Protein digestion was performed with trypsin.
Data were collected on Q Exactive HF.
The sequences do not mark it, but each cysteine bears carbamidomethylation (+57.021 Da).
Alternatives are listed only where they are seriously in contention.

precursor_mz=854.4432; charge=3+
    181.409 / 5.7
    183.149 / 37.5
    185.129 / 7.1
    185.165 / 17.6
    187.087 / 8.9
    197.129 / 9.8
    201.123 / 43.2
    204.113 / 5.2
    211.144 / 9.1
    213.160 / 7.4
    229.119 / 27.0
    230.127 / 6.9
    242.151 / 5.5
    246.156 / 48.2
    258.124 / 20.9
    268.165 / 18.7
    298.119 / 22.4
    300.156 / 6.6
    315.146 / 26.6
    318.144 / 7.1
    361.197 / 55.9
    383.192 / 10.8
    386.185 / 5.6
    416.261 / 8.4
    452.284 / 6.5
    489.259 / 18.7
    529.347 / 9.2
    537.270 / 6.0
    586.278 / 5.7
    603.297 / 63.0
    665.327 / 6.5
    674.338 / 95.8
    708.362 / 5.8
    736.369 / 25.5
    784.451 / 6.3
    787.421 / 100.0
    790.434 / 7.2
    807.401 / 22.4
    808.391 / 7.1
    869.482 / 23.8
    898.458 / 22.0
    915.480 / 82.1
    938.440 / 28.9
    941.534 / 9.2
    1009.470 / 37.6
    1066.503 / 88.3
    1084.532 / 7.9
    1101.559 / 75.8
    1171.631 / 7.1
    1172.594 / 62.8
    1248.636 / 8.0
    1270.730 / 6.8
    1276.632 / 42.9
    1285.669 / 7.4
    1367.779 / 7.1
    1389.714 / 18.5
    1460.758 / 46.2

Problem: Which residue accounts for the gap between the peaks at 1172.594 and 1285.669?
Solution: A difference of 113.075 is observed; it matches leucine or isoleucine (L/I), residue mass 113.084.

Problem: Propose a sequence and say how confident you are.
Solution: LVDEAHAAMAGPLLAWQLANQWR
ID confidence: high, 99%

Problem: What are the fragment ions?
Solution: 183.149: internal-PL-CO, 185.129: internal-LA, 185.165: a2, 211.144: internal-PL, 213.160: b2, 230.127: internal-AW-CO, 242.151: internal-QL, 258.124: internal-AW, 268.165: internal-GPL, 315.146: internal-WQ, 361.197: y2, 386.185: internal-AWQ, 489.259: y3, 586.278: y4-NH3, 603.297: y4, 665.327: b6, 674.338: y5, 736.369: b7, 787.421: y6, 807.401: b8, 898.458: y7-NH3, 915.480: y7, 938.440: b9, 1009.470: b10, 1066.503: b11, 1084.532: y8-NH3, 1101.559: y8, 1172.594: y9, 1248.636: a13, 1276.632: b13, 1285.669: y10, 1389.714: b14, 1460.758: b15

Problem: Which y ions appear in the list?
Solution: y2, y3, y4, y5, y6, y7, y8, y9 and y10.